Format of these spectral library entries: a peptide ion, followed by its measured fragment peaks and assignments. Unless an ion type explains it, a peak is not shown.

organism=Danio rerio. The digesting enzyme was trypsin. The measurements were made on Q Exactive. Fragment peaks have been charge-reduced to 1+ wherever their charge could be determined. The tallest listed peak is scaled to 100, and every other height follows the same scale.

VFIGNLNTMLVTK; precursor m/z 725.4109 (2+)
[120.081,100] [imm. F]
[129.102,21] [y1-H2O]
[130.086,12] [y1-NH3]
[143.118,8] [internal IG-CO]
[147.113,22] [y1]
[171.113,11] [internal IG]
[173.128,9] [internal VT-CO]
[201.123,20] [internal VT]
[219.149,88] [a2]
[228.135,11] [internal NL]
[247.144,86] [b2]
[248.164,16] [y2]
[285.155,13] [internal IGN]
[347.229,12] [y3]
[460.313,8] [y4]
[514.265,9] [b5-NH3]
[591.352,8] [y5]
[692.401,12] [y6]
[806.447,20] [y7]
[919.531,9] [y8]
[1033.567,7] [y9]
[1090.590,63] [y10]
[1203.672,29] [y11]
Match probability: 99%

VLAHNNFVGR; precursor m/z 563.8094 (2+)
[110.071,43] [imm. H]
[120.081,16] [imm. F]
[158.092,12] [y1-NH3]
[175.119,28] [y1]
[181.109,5] [internal AH-CO]
[185.165,31] [a2]
[209.104,14] [internal AH]
[213.160,23] [b2]
[232.141,7] [y2]
[322.187,3] [internal LAH]
[376.162,3] [internal NNF]
[478.276,6] [y4]
[555.299,4] [precursor-NH3++]
[592.319,18] [y5]
[706.361,59] [y6]
[826.398,6] [y7-NH3]
[843.420,100] [y7]
[897.432,7] [y8-NH3]
[914.456,85] [y8]
[1027.544,20] [y9]
Match probability: 99%

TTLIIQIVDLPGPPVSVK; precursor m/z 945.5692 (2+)
[101.071,18] [imm. Q]
[129.103,24] [y1-H2O]
[130.086,11] [y1-NH3]
[147.113,28] [y1]
[185.092,15] [b2-H2O]
[203.102,7] [b2]
[298.175,49] [b3-H2O]
[316.186,33] [b3]
[355.233,6] [internal IIQ]
[429.272,29] [b4]
[542.352,5] [b5]
[626.386,30] [y6]
[780.461,100] [y8]
[893.538,10] [y9]
[1107.637,37] [y11]
[1220.705,14] [y12]
[1348.777,6] [y13]
[1461.852,7] [y14]
Match probability: 99%

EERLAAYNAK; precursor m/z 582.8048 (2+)
[102.055,42] [a1]
[129.102,29] [y1-H2O]
[130.086,15] [y1-NH3]
[136.076,15] [imm. Y]
[147.113,26] [y1]
[201.123,3] [y2-NH3]
[218.150,12] [y2]
[241.081,8] [b2-H2O]
[259.093,5] [b2]
[315.165,5] [y3-NH3]
[518.290,17] [y9++]
[670.347,7] [b6]
[833.415,13] [b7]
[947.454,13] [b8]
[1018.499,5] [b9]
[1164.607,100] [precursor]
Match probability: 99%